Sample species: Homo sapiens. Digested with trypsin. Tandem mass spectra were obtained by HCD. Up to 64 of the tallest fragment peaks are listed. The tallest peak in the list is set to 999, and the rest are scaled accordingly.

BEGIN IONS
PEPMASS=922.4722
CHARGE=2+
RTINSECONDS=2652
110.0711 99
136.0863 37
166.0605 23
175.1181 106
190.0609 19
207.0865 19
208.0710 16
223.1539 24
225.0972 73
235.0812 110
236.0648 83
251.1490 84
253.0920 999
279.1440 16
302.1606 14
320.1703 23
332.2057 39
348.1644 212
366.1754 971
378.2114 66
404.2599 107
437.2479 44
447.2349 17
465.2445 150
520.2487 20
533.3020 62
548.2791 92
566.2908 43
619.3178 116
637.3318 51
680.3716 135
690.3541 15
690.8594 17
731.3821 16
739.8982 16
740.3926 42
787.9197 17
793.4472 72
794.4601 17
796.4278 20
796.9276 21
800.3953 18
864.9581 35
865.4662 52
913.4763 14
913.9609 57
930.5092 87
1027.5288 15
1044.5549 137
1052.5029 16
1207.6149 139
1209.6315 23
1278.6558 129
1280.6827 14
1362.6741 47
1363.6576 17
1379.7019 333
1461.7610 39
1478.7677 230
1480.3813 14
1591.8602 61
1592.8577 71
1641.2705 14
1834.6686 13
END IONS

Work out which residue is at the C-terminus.
Residue: arginine (R).

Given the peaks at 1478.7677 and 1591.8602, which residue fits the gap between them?
Observed 113.0925, residue mass 113.0841, matched to leucine or isoleucine (L/I).

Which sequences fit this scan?
- DHLVTAYNHLFETKR: 99%

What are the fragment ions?
b2 253.0920
b3 366.1754
y11 1379.7019
y12 1478.7677
b3-H2O 348.1644
b4 465.2445
y9 1207.6149
y8 1044.5549
y5 680.3716
y10 1278.6558
b6-H2O 619.3178
b2-H2O 235.0812
y3 404.2599
y1 175.1181
imm. H 110.0711
b5-H2O 548.2791
y7 930.5092
int HL 251.1490
a2 225.0972
y6 793.4472
y13 isotope 1592.8577
y4 533.3020
y13 1591.8602
precursor-NH3 2+ 913.9609
y14 2+ isotope 865.4662
b6 637.3318
y11-NH3 1362.6741
a4 437.2479
b5 566.2908
y14 2+ 864.9581
int HL-CO 223.1539
y13 2+ isotope 796.9276
y13 2+ 796.4278
b7 800.3953
y13-NH3 2+ 787.9197
y11 2+ isotope 690.8594
b4-H2O 447.2349
y12-NH3 2+ 731.3821
y11 2+ 690.3541
y8-NH3 1027.5288

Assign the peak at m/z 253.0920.
m/z 253.0920 corresponds to b2, i.e. the first 2 residues (DH), charge 1+.